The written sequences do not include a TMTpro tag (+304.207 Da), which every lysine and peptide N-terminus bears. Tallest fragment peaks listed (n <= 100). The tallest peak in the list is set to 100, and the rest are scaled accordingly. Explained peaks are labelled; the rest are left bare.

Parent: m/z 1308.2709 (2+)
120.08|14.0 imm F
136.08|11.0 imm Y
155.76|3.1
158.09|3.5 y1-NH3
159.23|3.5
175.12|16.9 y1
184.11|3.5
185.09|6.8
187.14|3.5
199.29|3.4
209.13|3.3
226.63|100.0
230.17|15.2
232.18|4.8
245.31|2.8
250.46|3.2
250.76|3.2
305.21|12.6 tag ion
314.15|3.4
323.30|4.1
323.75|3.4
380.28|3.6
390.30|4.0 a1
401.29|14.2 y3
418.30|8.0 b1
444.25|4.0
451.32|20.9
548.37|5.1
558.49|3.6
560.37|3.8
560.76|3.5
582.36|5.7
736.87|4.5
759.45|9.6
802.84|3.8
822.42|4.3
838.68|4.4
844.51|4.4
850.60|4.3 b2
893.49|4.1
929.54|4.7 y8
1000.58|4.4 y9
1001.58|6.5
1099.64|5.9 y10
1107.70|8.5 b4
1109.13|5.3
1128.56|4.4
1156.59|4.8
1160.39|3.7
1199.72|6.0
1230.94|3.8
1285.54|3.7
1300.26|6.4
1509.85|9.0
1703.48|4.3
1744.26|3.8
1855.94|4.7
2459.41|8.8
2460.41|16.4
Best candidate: LKQEYFVVAATLQDIIR - confident, 99%
Modifications: only the fixed ones; Elemental formula: C109[13C]14H201N25[15N]4O32

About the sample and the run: Sample: Mus musculus. Sample details: run type: fraction series; material: soleus muscle; fraction: 42. The protein sample was treated with trypsin for digestion. Spectra from Orbitrap Exploris 480, fragmentation method HCD.